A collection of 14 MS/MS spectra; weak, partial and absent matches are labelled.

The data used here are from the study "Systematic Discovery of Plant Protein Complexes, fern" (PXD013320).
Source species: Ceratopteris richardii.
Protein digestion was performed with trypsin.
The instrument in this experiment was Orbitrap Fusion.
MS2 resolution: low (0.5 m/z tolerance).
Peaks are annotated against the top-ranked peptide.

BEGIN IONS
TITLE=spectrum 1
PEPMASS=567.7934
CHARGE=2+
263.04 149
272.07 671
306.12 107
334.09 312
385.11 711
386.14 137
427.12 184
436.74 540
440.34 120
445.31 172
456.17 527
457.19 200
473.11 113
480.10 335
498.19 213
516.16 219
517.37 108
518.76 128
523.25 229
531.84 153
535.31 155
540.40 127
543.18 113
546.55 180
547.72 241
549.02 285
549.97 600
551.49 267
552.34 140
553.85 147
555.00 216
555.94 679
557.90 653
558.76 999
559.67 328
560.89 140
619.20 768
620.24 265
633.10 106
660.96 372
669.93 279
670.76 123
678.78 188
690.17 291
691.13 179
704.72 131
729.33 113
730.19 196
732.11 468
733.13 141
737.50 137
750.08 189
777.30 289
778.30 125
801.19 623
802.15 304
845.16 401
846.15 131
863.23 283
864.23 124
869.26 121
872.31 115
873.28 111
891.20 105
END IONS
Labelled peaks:
mz,ion
272.07,y2
385.11,y3
386.14,y3 13C
427.12,b4-H2O
456.17,y4
457.19,y4 13C
498.19,b5-H2O
516.16,b5
558.76,p-H2O^2
619.20,y5
620.24,y5 13C
690.17,y6
777.30,y7
778.30,y7 13C
863.23,b8
864.23,b8 13C
Candidates, best first:
1) EDLSAYALPR (high, 99%)
Mods: none
Precursor mass error: +0.5 ppm
Bonds covered: 6 of 9
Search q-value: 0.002
Order not fixed by the main ion series: E1-L3, P9-R10

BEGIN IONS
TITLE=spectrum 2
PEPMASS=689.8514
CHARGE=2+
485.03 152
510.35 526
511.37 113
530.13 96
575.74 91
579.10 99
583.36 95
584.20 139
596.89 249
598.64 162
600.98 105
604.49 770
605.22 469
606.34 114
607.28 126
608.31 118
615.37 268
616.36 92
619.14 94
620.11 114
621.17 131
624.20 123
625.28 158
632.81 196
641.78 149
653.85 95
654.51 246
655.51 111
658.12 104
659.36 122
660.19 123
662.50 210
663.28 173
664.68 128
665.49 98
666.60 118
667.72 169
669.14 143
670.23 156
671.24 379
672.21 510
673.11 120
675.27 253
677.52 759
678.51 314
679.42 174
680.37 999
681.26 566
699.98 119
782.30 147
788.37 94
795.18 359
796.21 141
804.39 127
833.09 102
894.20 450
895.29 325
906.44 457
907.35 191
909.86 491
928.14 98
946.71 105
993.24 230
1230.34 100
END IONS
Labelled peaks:
mz,ion
485.03,b5
579.10,y4
584.20,b6
596.89,y10^2
782.30,b8-H2O
795.18,y6
796.21,y6 13C
894.20,y7
895.29,y7 13C
993.24,y8
Candidates, best first:
1) SVAQVVDTFQER (high, 99%)
Mods: none
Precursor mass error: -0.4 ppm
Bonds covered: 5 of 11
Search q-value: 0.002
Order not fixed by the main ion series: S1-V2, A3-Q4, D7-T8, F9-R12

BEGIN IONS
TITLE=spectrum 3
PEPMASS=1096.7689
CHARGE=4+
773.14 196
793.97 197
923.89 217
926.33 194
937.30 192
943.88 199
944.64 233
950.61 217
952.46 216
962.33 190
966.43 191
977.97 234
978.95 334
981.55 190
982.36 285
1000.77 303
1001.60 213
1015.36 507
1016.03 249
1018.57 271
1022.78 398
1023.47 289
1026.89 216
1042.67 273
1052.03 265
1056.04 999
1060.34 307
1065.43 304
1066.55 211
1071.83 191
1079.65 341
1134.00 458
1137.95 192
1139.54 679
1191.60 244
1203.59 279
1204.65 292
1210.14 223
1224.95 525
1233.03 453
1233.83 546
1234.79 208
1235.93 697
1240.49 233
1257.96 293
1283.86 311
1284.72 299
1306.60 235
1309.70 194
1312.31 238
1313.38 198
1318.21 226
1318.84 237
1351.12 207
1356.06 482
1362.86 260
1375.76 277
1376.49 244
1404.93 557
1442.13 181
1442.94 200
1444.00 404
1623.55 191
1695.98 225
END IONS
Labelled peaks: no ion series assigned
Candidates, best first: unidentified

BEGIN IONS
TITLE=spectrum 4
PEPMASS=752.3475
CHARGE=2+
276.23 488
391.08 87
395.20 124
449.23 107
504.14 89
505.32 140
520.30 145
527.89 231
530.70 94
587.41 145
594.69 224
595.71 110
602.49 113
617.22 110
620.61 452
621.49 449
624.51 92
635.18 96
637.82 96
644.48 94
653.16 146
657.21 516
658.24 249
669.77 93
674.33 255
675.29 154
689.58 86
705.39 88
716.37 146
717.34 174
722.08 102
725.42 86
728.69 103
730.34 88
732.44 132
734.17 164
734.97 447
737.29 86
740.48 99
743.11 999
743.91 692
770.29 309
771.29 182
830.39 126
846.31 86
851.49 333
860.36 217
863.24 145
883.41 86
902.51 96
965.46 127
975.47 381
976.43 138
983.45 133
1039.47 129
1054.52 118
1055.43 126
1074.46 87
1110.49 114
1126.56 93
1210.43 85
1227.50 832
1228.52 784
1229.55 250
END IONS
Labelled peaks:
mz,ion
276.23,y2
391.08,y3
449.23,b4
520.30,y4
527.89,y9^2
620.61,y11^2
657.21,y5
658.24,y5 13C
743.11,p-H2O^2
770.29,y6
771.29,y6 13C
846.31,b8
883.41,y7
965.46,b9-H2O
983.45,b9
1054.52,y9
1210.43,b11-NH3
1227.50,b11
1228.52,b11 13C
Candidates, best first:
1) FDADGNLIHEDTR picked at isotope +1 (high, 99%)
Mods: none
Bonds covered: 8 of 12
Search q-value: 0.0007
Order not fixed by the main ion series: F1-D2, A3-D4, G5-N6, T12-R13

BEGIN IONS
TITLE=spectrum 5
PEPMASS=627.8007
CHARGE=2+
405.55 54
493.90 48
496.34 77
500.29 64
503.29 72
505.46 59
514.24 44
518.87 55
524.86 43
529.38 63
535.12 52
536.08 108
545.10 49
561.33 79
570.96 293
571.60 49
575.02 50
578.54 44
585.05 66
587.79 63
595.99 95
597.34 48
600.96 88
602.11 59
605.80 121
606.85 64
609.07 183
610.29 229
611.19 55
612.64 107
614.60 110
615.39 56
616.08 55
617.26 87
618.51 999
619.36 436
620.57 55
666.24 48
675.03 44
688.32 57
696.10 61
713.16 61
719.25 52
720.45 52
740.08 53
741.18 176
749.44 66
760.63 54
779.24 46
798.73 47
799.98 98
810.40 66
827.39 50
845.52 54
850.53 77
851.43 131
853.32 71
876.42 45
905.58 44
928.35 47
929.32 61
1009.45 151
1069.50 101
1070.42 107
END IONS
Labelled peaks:
mz,ion
514.24,b5
618.51,p-H2O^2
853.32,y7
1069.50,y9
Candidates, best first:
1) ALTDLEDGEYK picked at isotope +1 (medium, 65%)
2) none of these (very low, 35%)

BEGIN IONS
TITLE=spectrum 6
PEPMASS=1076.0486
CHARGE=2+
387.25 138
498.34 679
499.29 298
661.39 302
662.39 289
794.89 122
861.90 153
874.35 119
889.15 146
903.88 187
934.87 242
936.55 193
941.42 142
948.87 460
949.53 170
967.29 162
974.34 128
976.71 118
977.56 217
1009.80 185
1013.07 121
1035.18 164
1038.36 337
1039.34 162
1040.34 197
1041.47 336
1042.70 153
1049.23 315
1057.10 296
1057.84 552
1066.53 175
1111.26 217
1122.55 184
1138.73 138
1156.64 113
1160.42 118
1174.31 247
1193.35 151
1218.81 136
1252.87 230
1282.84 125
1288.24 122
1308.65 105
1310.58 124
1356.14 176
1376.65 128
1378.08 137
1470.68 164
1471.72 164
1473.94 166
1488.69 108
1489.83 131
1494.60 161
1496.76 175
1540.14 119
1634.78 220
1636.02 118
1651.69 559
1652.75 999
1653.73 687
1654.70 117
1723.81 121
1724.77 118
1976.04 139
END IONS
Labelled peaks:
mz,ion
498.34,y4
499.29,y4 13C
661.39,y5
976.71,y8
1156.64,b11-NH3
1218.81,y10
1470.68,b14-H2O
1471.72,b14-NH3
1488.69,b14
1494.60,y12
1634.78,b15-NH3
1651.69,b15
Candidates, best first:
1) NALEGVAM(ox)ELEDSLYPLLR picked at isotope +2 (fairly high, 85%)
2) none of these (very low, 15%)
Mods: oxidation on M8
Bonds covered: 5 of 18
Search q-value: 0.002
Order not fixed by the main ion series: N1-A7, M8-E9, L10-E11, D12-L14, P16-R19

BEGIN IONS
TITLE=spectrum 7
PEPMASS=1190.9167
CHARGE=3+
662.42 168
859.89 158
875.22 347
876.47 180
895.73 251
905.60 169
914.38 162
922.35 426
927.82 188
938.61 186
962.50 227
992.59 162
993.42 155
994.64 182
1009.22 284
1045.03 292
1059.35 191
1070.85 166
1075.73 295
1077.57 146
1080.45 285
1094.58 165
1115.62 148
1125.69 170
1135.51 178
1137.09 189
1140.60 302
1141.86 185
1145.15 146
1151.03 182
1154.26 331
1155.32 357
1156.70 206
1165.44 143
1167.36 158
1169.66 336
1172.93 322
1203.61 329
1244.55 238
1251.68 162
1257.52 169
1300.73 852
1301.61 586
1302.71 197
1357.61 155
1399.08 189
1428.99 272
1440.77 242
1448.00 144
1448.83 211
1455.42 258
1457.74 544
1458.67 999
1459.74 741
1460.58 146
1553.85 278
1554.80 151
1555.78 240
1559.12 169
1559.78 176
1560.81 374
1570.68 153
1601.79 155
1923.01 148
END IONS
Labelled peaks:
mz,ion
662.42,y5
1009.22,y18^2
1075.73,y9
1135.51,b22^2
1203.61,y10
1244.55,y22^2
1300.73,y11
1301.61,y11 13C
1440.77,b14
1553.85,b15
1554.80,b15 13C
1923.01,b19
Candidates, best first:
1) LINEAGVEGAEEDILGQLAEAM(ox)PQSINVTQEER picked at isotope +1 (fairly high, 90%)
Mods: oxidation on M22
Bonds covered: 8 of 32
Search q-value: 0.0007
Order not fixed by the main ion series: L1-E11, E12-I14, G16-A19, E20-M22, S25-V28, T29-R33

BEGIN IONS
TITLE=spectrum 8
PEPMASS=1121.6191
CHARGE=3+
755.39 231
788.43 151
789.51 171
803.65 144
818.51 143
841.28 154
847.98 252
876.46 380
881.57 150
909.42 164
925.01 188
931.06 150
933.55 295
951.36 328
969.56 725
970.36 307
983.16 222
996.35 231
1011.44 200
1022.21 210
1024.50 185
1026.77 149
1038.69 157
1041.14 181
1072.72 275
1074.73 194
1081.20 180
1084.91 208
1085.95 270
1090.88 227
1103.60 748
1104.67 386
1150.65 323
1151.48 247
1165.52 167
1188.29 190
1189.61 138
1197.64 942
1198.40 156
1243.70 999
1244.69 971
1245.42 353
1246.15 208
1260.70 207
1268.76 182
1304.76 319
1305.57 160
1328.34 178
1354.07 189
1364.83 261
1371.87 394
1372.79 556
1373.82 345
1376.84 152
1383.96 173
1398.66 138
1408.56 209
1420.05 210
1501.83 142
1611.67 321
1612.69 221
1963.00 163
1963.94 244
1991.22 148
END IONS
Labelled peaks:
mz,ion
755.39,b7
818.51,y8
847.98,y16^2
876.46,y17^2
969.56,b9
996.35,b19^2
1188.29,y23-H2O^2
1197.64,y23^2
1243.70,y12
1244.69,y12 13C
1354.07,y26^2
1371.87,y13
1398.66,b13
1991.22,b19
Candidates, best first:
1) EQGLDLVTINPAM(ox)VIGPLLQPTLNTSSAAILR picked at isotope +1 (medium, 80%)
2) none of these (very low, 20%)

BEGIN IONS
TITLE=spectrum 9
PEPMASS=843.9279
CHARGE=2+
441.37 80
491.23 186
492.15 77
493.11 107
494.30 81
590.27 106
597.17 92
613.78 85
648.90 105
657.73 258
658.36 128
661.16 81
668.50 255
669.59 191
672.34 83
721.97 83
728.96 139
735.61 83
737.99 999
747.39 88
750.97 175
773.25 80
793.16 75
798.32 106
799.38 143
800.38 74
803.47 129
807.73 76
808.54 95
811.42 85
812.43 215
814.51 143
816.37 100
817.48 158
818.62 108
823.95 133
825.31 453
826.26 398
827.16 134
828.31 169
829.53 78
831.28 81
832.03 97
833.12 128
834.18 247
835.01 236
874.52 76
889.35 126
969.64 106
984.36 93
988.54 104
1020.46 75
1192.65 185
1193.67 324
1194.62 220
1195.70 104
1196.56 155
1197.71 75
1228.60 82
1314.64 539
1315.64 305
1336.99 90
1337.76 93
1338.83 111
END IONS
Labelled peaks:
mz,ion
491.23,y4
492.15,y4 13C
590.27,y5
737.99,y14^2
799.38,y7-NH3
800.38,y7-NH3 13C
814.51,b8
816.37,y7
984.36,b10
988.54,y9
1196.56,b12
1197.71,b12 13C
1314.64,y13
1315.64,y13 13C
Candidates, best first:
1) LVC(cam)PGGDN(deam)GLLVSTQR (medium, 80%)
2) none of these (very low, 20%)

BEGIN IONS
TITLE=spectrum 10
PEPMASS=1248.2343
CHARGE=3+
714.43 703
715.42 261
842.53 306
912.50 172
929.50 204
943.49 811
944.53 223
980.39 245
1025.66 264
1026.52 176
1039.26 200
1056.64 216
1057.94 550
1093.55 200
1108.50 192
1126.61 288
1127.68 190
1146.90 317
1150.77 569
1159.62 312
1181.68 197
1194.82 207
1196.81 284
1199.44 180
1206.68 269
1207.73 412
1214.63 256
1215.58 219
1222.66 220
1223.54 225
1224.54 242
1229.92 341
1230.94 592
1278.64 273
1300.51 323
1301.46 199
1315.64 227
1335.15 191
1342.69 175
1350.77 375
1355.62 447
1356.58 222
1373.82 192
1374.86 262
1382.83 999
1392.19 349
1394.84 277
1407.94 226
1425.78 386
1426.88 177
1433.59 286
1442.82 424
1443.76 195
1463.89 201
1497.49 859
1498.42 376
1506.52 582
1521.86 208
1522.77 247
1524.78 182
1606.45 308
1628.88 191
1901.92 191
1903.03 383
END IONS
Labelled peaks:
mz,ion
912.50,y7-NH3
929.50,y7
1057.94,y18^2
1159.62,y9
1194.82,b21^2
1199.44,y31^3 or y21-NH3^2
1207.73,y21^2
1355.62,y11
1356.58,y11 13C
1407.94,b25^2
1442.82,y12
1443.76,y12 13C
1628.88,b14
Candidates, best first:
1) FDGNVYENLYNDALKDPM(ox)NASPVTEGYEEYIR (fairly high, 90%)
Mods: oxidation on M18
Precursor mass error: +0.8 ppm
Bonds covered: 6 of 31
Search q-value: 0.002
Order not fixed by the main ion series: F1-N11, D12-L14, K15-A20, P22-V23, T24-E25, G26-R32

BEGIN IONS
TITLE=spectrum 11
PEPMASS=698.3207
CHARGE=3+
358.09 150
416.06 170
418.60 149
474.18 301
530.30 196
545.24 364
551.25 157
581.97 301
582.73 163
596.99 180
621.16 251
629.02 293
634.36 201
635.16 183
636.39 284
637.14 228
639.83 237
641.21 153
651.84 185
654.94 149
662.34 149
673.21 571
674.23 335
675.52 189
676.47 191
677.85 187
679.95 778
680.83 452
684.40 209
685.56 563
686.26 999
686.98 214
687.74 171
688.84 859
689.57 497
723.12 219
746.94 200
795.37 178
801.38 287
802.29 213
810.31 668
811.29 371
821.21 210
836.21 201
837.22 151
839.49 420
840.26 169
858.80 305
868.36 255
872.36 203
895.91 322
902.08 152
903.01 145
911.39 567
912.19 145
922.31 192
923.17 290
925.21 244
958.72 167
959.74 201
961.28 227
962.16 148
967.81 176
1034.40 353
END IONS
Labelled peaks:
mz,ion
416.06,y3
474.18,b5
545.24,y4
637.14,y10^2
673.21,y5
810.31,y13^2
821.21,b8
836.21,y6
839.49,b15^2
895.91,b16^2
911.39,y15^2
967.81,y16^2
Candidates, best first:
1) ASISDPSYGDYTYQELQR (high, 99%)
Mods: none
Precursor mass error: +0.8 ppm
Bonds covered: 9 of 17
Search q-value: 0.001
Order not fixed by the main ion series: A1-S2, S4-D5, P6-Y8, G9-T12, Q17-R18

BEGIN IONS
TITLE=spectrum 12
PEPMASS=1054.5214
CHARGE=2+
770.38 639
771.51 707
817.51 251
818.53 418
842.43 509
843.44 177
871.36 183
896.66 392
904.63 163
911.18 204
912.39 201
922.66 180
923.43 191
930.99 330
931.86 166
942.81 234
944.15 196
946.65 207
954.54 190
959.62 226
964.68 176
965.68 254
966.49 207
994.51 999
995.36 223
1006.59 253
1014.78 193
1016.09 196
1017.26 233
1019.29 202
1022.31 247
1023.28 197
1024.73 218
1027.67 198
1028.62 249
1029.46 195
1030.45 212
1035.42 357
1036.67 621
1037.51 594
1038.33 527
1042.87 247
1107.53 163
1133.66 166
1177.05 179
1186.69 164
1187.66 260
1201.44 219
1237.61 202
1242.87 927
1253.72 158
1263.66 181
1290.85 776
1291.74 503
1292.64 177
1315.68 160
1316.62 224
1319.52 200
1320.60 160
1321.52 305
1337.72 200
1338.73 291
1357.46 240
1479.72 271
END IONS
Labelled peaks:
mz,ion
770.38,y7
871.36,y8
954.54,y16^2
1036.67,b8
1187.66,y11
1237.61,b10
1316.62,y12
1338.73,b11
1479.72,y13
Candidates, best first:
1) SLWLEYEN(deam)NSTPEANLVK (very low, 25%)
2) SLWLEYENN(deam)STPEANLVK (very low, 25%)
3) SLWLEYENNSTPEANLVK picked at isotope +1 (very low, 10%)
4) none of these (low, 40%)
A deamidated peptide is hard to tell from a heavier isotope of the unmodified one.

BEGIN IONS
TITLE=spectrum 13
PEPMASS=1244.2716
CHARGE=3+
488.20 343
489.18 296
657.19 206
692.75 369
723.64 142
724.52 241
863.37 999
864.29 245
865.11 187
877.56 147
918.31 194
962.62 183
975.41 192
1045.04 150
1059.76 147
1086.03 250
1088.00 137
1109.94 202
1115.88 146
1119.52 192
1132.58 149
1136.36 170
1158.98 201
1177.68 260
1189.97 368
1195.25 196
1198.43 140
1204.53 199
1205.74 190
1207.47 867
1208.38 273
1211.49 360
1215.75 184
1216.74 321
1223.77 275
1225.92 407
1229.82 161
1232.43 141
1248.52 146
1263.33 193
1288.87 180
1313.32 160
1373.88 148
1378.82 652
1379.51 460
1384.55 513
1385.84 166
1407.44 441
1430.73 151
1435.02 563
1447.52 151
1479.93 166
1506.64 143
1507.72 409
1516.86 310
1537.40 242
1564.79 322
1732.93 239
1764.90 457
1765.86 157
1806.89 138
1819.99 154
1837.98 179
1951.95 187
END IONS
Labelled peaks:
mz,ion
488.20,y4
657.19,b6
692.75,y11^2
863.37,y7
864.29,y7 13C
877.56,y14^2
962.62,y16^2
1109.94,b21^2 or y19-H2O^2
1119.52,y19^2
1248.52,b12-NH3
1378.82,y24^2
1407.44,y25^2
1479.93,y26-H2O^2
1537.40,y27^2
1806.89,b17
Candidates, best first:
1) LDANENPYGPPPEVLEALGQLEFPYIYPDPESR picked at isotope +1 (low, 50%)
2) LDAN(deam)ENPYGPPPEVLEALGQLEFPYIYPDPESR (very low, 5%)
3) LDANEN(deam)PYGPPPEVLEALGQLEFPYIYPDPESR (very low, 5%)
4) none of these (low, 40%)
A deamidated peptide is hard to tell from a heavier isotope of the unmodified one.

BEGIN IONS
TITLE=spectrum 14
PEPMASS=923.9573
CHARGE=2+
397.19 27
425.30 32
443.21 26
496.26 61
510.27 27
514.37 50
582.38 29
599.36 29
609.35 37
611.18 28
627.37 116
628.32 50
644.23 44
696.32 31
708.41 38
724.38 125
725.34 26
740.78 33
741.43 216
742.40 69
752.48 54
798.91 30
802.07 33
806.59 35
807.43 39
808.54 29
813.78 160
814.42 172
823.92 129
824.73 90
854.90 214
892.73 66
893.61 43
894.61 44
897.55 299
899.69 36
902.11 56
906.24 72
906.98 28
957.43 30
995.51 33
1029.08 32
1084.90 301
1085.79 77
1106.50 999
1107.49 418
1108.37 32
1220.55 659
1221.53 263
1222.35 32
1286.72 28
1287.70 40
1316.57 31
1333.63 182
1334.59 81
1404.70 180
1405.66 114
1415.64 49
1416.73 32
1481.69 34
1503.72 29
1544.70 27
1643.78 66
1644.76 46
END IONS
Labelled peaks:
mz,ion
425.30,b4-H2O
443.21,b4
496.26,b5-H2O
599.36,a6
609.35,b6-H2O
627.37,b6
628.32,b6 13C
724.38,b7-NH3
725.34,b7-NH3 13C
741.43,b7
742.40,b7 13C
752.48,y14^2
802.07,y15^2
807.43,y7
1106.50,y10
1107.49,y10 13C
1220.55,y11
1221.53,y11 13C
1316.57,b12
1333.63,y12
1334.59,y12 13C
1404.70,y13
1405.66,y13 13C
1415.64,b13
1416.73,b13 13C
1503.72,y14
1544.70,b14
1643.78,b15
1644.76,b15 13C
Candidates, best first:
1) EDVVALNPDSFEVEVGK (high, 99%)
Mods: none
Precursor mass error: +0.2 ppm
Bonds covered: 11 of 16
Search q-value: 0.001
Order not fixed by the main ion series: E1-D2, P8-S10, F11-E12, G16-K17